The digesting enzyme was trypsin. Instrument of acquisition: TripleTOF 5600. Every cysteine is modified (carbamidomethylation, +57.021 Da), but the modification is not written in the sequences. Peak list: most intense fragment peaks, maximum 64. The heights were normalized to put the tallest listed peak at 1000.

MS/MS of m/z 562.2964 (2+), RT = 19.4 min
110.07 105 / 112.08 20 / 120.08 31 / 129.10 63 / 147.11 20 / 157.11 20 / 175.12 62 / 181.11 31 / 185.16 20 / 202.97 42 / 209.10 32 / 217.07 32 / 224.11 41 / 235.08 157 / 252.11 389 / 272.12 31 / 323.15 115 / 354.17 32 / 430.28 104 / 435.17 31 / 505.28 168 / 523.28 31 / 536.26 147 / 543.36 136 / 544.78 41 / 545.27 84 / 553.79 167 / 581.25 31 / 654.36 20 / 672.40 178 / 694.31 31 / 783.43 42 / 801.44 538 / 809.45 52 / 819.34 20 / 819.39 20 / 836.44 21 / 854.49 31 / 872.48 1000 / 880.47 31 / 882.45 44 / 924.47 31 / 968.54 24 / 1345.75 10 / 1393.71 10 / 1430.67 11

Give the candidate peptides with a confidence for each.
1. NHAEELAALR, 99%

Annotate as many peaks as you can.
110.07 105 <Imm-H> / 112.08 20 <none> / 120.08 31 <none> / 129.10 63 <none> / 147.11 20 <none> / 157.11 20 <y(1)-H2O> / 175.12 62 <y(1)> / 181.11 31 <none> / 185.16 20 <none> / 202.97 42 <none> / 209.10 32 <none> / 217.07 32 <none> / 224.11 41 <a(2)> / 235.08 157 <b(2)-NH3> / 252.11 389 <b(2)> / 272.12 31 <none> / 323.15 115 <b(3)> / 354.17 32 <none> / 430.28 104 <y(4)> / 435.17 31 <none> / 505.28 168 <y(9)^2> / 523.28 31 <none> / 536.26 147 <none> / 543.36 136 <y(5)> / 544.78 41 <none> / 545.27 84 <none> / 553.79 167 <parent-NH3^2> / 581.25 31 <none> / 654.36 20 <none> / 672.40 178 <y(6)> / 694.31 31 <b(6)> / 783.43 42 <y(7)-H2O> / 801.44 538 <y(7)> / 809.45 52 <none> / 819.34 20 <none> / 819.39 20 <none> / 836.44 21 <none> / 854.49 31 <y(8)-H2O> / 872.48 1000 <y(8)> / 880.47 31 <none> / 882.45 44 <none> / 924.47 31 <none> / 968.54 24 <none> / 1345.75 10 <none> / 1393.71 10 <none> / 1430.67 11 <none>

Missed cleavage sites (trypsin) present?
Zero missed sites.

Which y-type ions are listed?
y1, y4, y5, y6, y7, y8 and y9.